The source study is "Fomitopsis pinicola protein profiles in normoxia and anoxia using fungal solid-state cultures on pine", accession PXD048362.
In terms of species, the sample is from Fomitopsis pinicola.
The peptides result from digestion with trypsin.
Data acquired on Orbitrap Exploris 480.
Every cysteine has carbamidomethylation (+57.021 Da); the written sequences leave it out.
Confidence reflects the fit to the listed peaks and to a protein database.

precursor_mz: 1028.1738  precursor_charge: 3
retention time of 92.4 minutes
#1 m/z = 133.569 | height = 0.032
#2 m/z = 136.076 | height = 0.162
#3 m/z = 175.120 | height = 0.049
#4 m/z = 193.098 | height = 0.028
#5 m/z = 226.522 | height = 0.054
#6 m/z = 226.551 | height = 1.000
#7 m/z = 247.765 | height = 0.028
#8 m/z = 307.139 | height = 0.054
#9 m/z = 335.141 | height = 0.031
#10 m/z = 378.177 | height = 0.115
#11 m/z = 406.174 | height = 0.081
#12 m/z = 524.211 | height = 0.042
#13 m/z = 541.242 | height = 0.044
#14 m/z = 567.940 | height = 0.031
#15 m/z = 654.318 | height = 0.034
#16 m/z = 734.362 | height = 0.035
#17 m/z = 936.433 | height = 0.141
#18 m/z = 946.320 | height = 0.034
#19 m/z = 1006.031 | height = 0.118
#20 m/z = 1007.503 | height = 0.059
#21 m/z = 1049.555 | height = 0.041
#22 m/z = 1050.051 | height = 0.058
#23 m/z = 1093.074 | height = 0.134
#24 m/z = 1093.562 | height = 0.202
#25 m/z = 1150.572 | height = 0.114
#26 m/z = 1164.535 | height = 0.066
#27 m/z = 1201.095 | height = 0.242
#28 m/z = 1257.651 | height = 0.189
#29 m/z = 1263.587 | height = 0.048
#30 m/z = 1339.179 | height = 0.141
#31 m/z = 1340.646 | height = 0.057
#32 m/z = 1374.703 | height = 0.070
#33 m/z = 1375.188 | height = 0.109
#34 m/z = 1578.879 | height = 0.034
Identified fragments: y1 = 175.12 | y6 = 734.36 | y8 = 936.43 | y10 = 1164.54 | y18 2+ = 1006.03 | y19 2+ = 1049.56 | y20 2+ = 1093.07 | y21 2+ = 1150.57 | y22 2+ = 1201.10 | y23 2+ = 1257.65 | y24 2+ = 1339.18 | y25 2+ = 1374.70 | b4 = 335.14 | b5 = 406.17 | a4 = 307.14 | a5 = 378.18 | Y immonium = 136.08 | y19 2+ isotope = 1050.05
Match: GGGYAYLTDSSPNRPGLIVLDMATGQSWR, high, 90%
PTMs: none
Formula: C135H208N38O43S
Precursor error: +0.6 ppm
Intensity explained: 50%
Bonds covered: 12 of 28
Residues the ladder does not order: G1-Y4, P12-V19, L20-D21, M22-A23, T24-W28